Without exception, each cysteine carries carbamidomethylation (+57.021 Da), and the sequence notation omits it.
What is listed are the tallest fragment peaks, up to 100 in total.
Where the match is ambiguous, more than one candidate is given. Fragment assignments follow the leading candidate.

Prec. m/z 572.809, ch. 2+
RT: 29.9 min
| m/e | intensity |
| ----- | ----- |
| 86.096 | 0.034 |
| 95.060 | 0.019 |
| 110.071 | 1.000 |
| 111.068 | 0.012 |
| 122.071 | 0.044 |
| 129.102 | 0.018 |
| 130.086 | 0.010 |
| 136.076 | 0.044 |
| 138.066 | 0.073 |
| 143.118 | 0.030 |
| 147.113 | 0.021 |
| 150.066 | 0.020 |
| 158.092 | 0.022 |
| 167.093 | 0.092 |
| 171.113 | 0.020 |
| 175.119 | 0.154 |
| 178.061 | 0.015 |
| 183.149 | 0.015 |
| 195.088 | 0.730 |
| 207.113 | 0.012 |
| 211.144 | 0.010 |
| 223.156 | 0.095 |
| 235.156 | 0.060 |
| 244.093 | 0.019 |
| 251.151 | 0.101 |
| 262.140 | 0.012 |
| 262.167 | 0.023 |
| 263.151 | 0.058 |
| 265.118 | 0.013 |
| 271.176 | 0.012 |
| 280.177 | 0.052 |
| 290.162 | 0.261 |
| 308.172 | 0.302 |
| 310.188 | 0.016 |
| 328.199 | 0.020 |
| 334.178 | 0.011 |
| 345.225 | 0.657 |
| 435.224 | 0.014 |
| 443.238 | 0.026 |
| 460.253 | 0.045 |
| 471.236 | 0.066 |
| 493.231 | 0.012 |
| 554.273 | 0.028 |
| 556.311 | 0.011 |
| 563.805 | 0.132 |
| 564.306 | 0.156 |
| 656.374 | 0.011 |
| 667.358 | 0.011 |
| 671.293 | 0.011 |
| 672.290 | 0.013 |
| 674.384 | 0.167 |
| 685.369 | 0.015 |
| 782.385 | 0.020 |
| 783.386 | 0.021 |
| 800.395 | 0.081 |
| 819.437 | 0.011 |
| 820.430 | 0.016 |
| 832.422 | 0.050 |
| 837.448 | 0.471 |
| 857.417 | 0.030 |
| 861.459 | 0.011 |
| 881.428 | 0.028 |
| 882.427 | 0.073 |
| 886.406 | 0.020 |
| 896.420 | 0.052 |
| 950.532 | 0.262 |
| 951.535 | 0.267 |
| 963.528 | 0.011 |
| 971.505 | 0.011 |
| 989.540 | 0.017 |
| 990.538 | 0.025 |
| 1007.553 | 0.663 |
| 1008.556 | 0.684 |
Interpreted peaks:
110.071	H immonium
195.088	b2
1008.556	y9 13C
1007.553	y9
345.225	y3
837.448	y7
308.172	b3
951.535	y8 13C
950.532	y8
290.162	b3-H2O
674.384	y6
564.306	p-H2O++ 13C
175.119	y1
563.805	p-H2O++
167.093	a2
800.395	b7
471.236	b4
280.177	a3
460.253	y4
136.076	Y immonium
86.096	L/I immonium
143.118	GI-CO internal
857.417	b8
554.273	b5-H2O
443.238	a4
158.092	y1-NH3
328.199	y3-NH3
782.385	b7-H2O
171.113	GI internal
989.540	y9-H2O
685.369	b6
435.224	GIYT internal
265.118	YT internal
271.176	y2-NH3
493.231	YTLD internal
334.178	GIY internal
556.311	y5-NH3
656.374	y6-H2O
667.358	b6-H2O
819.437	y7-H2O
Likeliest peptide: HGIYTLDGIR, near certain, 99%
Elemental formula: C51H81N15O15 | Calculated monoisotopic mass: 1143.6037 Da | Intensity explained: 87% | Backbone bonds with an ion: 8 of 9 | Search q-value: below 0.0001 | Neutral mass: 1143.603 Da | Order not fixed by the main ion series: T5-L6

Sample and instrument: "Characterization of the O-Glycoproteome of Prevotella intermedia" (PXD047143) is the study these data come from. Material from Prevotella intermedia ATCC 25611 = DSM 20706 was analysed. Sample conditions: strain: ATCC 25611. enzyme=trypsin. The instrument in this experiment was Orbitrap Fusion Lumos.